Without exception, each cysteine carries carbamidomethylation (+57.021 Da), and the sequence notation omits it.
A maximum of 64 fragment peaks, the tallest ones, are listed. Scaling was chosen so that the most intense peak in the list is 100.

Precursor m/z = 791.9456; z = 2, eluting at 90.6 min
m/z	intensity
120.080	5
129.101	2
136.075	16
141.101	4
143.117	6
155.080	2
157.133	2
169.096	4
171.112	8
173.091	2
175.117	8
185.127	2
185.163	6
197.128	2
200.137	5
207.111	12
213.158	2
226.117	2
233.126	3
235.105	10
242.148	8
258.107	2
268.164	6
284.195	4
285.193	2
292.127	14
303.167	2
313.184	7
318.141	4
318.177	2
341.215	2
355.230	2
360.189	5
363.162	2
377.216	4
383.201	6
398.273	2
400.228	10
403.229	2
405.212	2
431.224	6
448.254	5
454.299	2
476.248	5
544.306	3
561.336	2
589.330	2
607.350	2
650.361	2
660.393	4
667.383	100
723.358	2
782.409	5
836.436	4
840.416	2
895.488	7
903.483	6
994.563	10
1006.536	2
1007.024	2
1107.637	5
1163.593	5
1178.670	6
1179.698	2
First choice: YAGLALVLDPGLPAGR, 99%
Elemental formula: C73H119N19O20 | Calculated monoisotopic mass: 1581.8879 Da | Intensity explained: 78% | Cleavages seen: 10 of 15 | Source protein: Probable helicase HelY (SCO1631, Q9RJ70) | Taxon: Streptomyces coelicolor | Neutral mass: 1581.877 Da | Order not shown by the fragments: Y1-A2, P10-L12, P13-G15
Annotated peaks:
imm Y: 136.075
internal-PA-CO: 141.101
internal-GL-CO: 143.117
internal-PG: 155.080
internal-LA-CO: 157.133
internal-PA: 169.096
internal-GL: 171.112
y1: 175.117
internal-LA: 185.127
internal-LV-CO: 185.163
a2: 207.111
internal-LV: 213.158
internal-PAG: 226.117
b2: 235.105
internal-AGL: 242.148
internal-PGL: 268.164
internal-ALV: 284.195
b3: 292.127
internal-AGLA: 313.184
internal-GLAL: 355.230
a4: 377.216
y4-NH3: 383.201
y4: 400.228
b4: 405.212
y9++: 448.254
b5: 476.248
a6: 561.336
b6: 589.330
y7-NH3: 650.361
y7: 667.383
y8: 782.409
y9: 895.488
y10: 994.563
y11: 1107.637
y12: 1178.670

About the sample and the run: The sample was taken from Streptomyces coelicolor A3(2). The sample: strain: A3(2); material: 70S ribosome fraction; genotype: wblC deletion mutant; treatment: tetracycline; dose: 0.25 µg/ml; time: 2 h. The digest was prepared with trypsin. Instrument and fragmentation method: Q Exactive, HCD.